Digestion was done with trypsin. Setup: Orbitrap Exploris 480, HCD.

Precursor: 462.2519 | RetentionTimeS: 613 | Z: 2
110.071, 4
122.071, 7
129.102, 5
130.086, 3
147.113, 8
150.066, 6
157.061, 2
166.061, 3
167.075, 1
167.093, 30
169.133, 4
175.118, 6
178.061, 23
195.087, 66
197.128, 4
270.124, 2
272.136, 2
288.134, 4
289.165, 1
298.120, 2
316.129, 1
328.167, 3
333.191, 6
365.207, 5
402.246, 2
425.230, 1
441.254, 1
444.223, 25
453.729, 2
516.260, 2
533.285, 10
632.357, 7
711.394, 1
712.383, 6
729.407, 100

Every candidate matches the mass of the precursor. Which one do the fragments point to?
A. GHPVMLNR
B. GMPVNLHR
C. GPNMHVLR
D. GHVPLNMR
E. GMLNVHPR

A, peptide GHPVMLNR.

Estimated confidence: highly likely
Marked peaks:
175.118	y1
289.165	y2
402.246	y3
533.285	y4
632.357	y5
729.407	y6
365.207	y6^2
195.087	b2
272.136	y2-NH3
516.260	y4-NH3
712.383	y6-NH3
167.093	a2
453.729	precursor-NH3^2
169.133	int PV-CO
197.128	int PV
328.167	int PVM
441.254	int PVML
110.071	imm. H